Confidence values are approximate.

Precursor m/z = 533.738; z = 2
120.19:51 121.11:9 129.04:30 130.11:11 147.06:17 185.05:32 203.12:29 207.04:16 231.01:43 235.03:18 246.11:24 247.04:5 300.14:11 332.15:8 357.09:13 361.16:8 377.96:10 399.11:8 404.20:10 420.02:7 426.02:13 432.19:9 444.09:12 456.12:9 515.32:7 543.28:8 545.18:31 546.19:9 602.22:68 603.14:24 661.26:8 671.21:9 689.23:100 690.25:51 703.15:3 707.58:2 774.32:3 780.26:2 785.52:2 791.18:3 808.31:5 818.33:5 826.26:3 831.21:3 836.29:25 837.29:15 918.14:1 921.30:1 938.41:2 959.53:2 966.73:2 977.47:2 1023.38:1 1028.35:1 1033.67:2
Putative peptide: DDFSGPSDVK
Reliability: 99%
Molecular formula: C45H67N11O19
Calculated monoisotopic mass: 1065.4615 Da
Matched intensity: 68%
Bonds covered: 7 of 9
Protein's organism: Xenopus laevis
Precursor neutral mass: 1065.461 Da
Peak identities:
120.19 51 imm. F
121.11 9 unknown
129.04 30 y1-H2O
130.11 11 unknown
147.06 17 y1
185.05 32 unknown
203.12 29 a2
207.04 16 unknown
231.01 43 b2
235.03 18 unknown
246.11 24 y2
247.04 5 unknown
300.14 11 unknown
332.15 8 unknown
357.09 13 unknown
361.16 8 y3
377.96 10 b3
399.11 8 unknown
404.20 10 unknown
420.02 7 unknown
426.02 13 unknown
432.19 9 unknown
444.09 12 unknown
456.12 9 unknown
515.32 7 unknown
543.28 8 unknown
545.18 31 y5
546.19 9 y5 iso1
602.22 68 y6
603.14 24 y6 iso1
661.26 8 unknown
671.21 9 y7-H2O
689.23 100 y7
690.25 51 y7 iso1
703.15 3 unknown
707.58 2 unknown
774.32 3 unknown
780.26 2 unknown
785.52 2 unknown
791.18 3 unknown
808.31 5 unknown
818.33 5 y8-H2O
826.26 3 unknown
831.21 3 unknown
836.29 25 y8
837.29 15 y8 iso1
918.14 1 unknown
921.30 1 unknown
938.41 2 unknown
959.53 2 unknown
966.73 2 unknown
977.47 2 unknown
1023.38 1 unknown
1028.35 1 unknown
1033.67 2 unknown

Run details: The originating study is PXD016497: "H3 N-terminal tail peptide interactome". Species of origin: Xenopus laevis. Experimental condition: material: egg extract; extract: biotinylated H3.3 N-terminal tail peptide pull-down, streptavidin beads. Proteins were cut into peptides with trypsin. Fragmentation was carried out by HCD, with Orbitrap Fusion as the instrument. MS2 resolution: low (0.5 m/z tolerance).